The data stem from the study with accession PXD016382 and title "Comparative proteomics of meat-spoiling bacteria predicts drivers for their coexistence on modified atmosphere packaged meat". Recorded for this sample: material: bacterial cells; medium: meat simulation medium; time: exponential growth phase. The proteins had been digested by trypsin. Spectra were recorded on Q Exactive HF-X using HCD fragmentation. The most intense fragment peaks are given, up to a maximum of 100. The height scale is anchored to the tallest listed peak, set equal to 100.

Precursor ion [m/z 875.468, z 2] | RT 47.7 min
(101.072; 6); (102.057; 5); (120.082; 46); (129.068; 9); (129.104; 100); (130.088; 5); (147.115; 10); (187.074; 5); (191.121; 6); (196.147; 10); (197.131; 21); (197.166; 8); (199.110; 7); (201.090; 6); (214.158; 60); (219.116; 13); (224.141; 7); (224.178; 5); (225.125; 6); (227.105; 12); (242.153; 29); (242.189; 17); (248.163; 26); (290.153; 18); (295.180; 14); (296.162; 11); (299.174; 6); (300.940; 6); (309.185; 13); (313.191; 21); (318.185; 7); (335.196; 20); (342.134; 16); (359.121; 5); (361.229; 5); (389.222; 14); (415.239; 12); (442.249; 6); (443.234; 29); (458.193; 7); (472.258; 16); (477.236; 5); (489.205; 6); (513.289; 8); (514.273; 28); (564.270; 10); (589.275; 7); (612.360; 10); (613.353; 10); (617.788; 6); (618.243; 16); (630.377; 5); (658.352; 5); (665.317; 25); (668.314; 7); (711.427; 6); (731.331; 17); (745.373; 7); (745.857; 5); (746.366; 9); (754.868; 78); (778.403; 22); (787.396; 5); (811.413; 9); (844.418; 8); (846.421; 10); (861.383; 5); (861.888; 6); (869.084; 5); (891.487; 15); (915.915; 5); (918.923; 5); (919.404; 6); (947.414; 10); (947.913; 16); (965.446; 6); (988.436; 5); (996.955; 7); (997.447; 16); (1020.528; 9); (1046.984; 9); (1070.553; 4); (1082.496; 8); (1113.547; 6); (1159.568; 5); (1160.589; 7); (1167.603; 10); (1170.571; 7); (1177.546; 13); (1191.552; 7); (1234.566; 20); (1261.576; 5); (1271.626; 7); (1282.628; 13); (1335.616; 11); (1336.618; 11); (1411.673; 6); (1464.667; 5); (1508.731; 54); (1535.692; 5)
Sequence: KIPEDFEIITSNDTK
ID confidence: 0.90
Mods: none; Elemental formula: C77H124N18O28; Monoisotopic mass: 1748.8832 Da; Share of listed intensity explained: 40%; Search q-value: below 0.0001; Source protein: Catabolite control protein A (ccpA, A0AB35G072); Protein's organism: Leuconostoc gelidum; Observed mass: 1748.921 Da
Marked peaks: 129.104 = y1-H2O | 754.868 = y13^2 | 1508.731 = y13 | 120.082 = immonium F | 248.163 = y2 | 665.317 = y6 | 778.403 = y7 | 731.331 = int PEDFEI | 242.189 = b2 | 342.134 = int PED | 891.487 = y8 | 1282.628 = y11 | 564.270 = y5 | 1167.603 = y10 | 147.115 = y1 | 1020.528 = y9 | 811.413 = y14^2 | 489.205 = int PEDF | 1411.673 = y12 | 745.857 = y13-H2O^2 | 224.178 = b2-H2O | 477.236 = y4 | 102.057 = immonium E | 130.088 = y1-NH3
Another precursor seems to contribute: QIAFAVVGDGEAETGPSM(+15.99)TSWHSTK, charge 3, m/z 874.75; its peaks: 242.153 = b2 | 313.191 = b3 | 335.196 = y3 | 472.258 = y4 | 745.373 = y6 | 846.421 = y7 | 1177.546 = y10 | 1234.566 = y11 | 1335.616 = y12 | 1464.667 = y13 | 1535.692 = y14